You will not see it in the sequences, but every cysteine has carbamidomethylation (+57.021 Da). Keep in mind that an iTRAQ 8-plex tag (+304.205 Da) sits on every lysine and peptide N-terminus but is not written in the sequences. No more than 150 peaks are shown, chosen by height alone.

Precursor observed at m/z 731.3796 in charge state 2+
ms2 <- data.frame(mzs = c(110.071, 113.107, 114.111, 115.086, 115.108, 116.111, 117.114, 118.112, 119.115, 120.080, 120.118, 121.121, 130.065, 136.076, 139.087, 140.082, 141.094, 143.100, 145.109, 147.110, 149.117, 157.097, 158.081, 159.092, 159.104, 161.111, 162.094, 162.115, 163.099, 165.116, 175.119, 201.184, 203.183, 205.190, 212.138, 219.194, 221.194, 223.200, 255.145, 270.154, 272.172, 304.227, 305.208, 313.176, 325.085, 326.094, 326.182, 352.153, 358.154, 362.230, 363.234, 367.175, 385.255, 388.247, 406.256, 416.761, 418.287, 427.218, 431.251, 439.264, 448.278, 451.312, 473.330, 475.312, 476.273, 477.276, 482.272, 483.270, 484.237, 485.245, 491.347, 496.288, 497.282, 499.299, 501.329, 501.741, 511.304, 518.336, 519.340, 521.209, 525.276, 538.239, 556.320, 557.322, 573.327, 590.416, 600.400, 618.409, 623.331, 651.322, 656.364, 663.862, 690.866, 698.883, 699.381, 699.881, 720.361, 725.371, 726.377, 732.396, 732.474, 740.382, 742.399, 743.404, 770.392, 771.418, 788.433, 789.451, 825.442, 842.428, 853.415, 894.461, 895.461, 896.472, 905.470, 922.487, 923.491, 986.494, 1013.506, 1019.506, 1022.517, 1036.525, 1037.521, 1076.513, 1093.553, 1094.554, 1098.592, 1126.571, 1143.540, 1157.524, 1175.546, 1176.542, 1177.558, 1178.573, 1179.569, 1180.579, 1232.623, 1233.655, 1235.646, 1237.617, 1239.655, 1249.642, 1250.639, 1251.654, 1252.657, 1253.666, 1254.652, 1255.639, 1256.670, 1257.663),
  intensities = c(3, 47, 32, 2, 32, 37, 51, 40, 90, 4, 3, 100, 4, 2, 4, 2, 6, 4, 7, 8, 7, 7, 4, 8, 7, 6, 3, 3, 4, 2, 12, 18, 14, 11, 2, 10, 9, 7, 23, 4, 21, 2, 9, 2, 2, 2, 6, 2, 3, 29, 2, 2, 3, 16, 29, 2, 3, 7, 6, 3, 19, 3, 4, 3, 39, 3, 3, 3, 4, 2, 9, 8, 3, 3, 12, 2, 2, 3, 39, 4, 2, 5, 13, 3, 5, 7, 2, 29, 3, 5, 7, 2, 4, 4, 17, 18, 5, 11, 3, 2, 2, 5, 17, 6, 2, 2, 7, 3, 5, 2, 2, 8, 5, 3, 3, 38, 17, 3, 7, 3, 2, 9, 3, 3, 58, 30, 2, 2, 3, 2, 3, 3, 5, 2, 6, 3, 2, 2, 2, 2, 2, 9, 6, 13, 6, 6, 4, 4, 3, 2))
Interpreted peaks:
175.119 → y1 +R
272.172 → y2 +P
385.255 → y3 +L
499.299 → y4 +N
556.320 → y5 +G
742.399 → y6 +W
986.494 → y8 +PM[Oxidation]
362.230 → b1 +G
476.273 → b2 +N
573.327 → b3 +P
720.361 → b4 +M[Oxidation]
255.145 → y2-NH3
482.272 → y4-NH3
270.154 → y5-NH3^2
725.371 → y6-NH3
922.487 → y8-CH4SO
1036.525 → y9-CH4SO
656.364 → b4-CH4SO
1013.506 → b7-CH4SO
448.278 → a2
699.381 → precursor-CH4SO^2
159.092 → imm W
113.107 → tag reporter
114.111 → tag reporter
115.108 → tag reporter
116.111 → tag reporter
117.114 → tag reporter
118.112 → tag reporter
119.115 → tag reporter
120.118 → tag reporter
121.121 → tag reporter
363.234 → b1 iso1
477.276 → b2 iso1
557.322 → y5 iso1
699.881 → precursor-CH4SO^2 iso1
726.377 → y6-NH3 iso1
743.404 → y6 iso1
923.491 → y8-CH4SO iso1
1037.521 → y9-CH4SO iso1
Match: GNPM[Oxidation]WGNLPR, 0.99
Molecular formula: C57[13C]7H100N19[15N]O17S | Explained intensity: 54% | Protein: Ferredoxin--nitrite reductase, chloroplastic (PTTT1_LOCUS13892, A0A8J9SIH4) | Taxon: Phaeodactylum tricornutum | Precursor neutral mass: 1460.745 Da

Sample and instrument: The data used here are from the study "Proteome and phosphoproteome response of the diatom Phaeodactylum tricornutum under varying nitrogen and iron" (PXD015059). Material from Phaeodactylum tricornutum was analysed. Sample conditions: material: cells. The sample was digested using trypsin. The spectra were recorded on LTQ Orbitrap Velos.